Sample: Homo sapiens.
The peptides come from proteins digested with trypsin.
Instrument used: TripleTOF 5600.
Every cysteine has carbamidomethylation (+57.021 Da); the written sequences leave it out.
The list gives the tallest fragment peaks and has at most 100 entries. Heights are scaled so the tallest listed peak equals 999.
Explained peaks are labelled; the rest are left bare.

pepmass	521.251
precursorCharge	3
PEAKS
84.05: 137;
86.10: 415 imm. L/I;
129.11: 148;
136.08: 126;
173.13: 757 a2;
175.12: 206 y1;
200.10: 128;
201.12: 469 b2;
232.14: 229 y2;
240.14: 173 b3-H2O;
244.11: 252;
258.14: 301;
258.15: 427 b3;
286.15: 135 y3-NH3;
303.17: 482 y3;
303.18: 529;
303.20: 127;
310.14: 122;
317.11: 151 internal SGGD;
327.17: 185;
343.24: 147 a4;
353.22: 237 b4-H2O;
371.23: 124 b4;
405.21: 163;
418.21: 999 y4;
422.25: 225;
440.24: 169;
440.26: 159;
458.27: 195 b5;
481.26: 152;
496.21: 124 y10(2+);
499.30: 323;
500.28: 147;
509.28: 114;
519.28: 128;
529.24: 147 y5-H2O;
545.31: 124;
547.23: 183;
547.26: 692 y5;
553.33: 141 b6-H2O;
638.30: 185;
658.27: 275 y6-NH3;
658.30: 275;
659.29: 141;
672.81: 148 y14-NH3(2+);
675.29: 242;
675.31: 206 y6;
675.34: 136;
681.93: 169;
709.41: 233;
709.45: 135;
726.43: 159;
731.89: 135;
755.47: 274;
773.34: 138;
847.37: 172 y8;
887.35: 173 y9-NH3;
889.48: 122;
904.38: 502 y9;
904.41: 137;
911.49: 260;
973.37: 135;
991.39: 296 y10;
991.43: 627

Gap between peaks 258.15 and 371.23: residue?
Taking the difference yields 113.08, in agreement with leucine or isoleucine (L/I), residue mass 113.08.

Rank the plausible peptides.
SLGLSLSGGDQEDAGR
Match probability: 0.99